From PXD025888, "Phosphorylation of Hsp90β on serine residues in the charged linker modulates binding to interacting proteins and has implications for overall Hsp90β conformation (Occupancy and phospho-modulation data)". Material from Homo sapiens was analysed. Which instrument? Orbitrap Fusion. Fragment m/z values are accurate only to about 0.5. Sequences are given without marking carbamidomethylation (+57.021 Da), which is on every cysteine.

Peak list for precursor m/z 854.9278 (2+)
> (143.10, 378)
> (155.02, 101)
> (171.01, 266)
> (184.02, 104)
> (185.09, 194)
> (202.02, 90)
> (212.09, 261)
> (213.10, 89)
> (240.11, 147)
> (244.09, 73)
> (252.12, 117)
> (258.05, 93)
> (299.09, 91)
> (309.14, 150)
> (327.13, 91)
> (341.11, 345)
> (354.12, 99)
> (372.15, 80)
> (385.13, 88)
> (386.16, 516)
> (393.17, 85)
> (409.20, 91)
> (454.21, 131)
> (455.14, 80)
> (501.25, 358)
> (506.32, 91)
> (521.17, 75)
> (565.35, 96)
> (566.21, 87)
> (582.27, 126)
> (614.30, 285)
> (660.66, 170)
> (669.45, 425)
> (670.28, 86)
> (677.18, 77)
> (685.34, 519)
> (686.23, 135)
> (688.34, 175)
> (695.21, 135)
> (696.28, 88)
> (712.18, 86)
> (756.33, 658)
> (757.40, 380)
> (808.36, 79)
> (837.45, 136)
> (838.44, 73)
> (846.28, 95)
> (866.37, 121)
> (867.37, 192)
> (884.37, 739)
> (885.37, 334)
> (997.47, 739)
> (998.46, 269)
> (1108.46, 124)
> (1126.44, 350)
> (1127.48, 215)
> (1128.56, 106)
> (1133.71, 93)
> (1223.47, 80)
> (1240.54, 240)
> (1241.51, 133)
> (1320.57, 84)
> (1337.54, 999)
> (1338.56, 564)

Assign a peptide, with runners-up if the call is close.
GLSNPNELQAAIDSNR(+10.01) (prob. 99%)

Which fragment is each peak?
143.10 -> a2, 171.01 -> b2, 185.09 -> y1, 240.11 -> b3-H2O, 258.05 -> b3, 299.09 -> y2, 354.12 -> b4-H2O, 372.15 -> b4, 386.16 -> y3, 501.25 -> y4, 565.35 -> b6-H2O, 614.30 -> y5, 669.45 -> y12 2+, 685.34 -> y6, 686.23 -> y6 13C, 695.21 -> b7-NH3, 712.18 -> b7, 756.33 -> y7, 757.40 -> y7 13C, 808.36 -> b8-NH3, 866.37 -> y8-H2O, 867.37 -> y8-NH3, 884.37 -> y8, 885.37 -> y8 13C, 997.47 -> y9, 998.46 -> y9 13C, 1108.46 -> y10-H2O, 1126.44 -> y10, 1127.48 -> y10 13C, 1240.54 -> y11, 1241.51 -> y11 13C, 1320.57 -> y12-NH3, 1337.54 -> y12, 1338.56 -> y12 13C

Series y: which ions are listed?
y1, y2, y3, y4, y5, y6, y7, y8, y9, y10, y11 and y12.

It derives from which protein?
AT-rich interactive domain-containing protein 3A (ARID3A, Q99856), residues 331 to 346.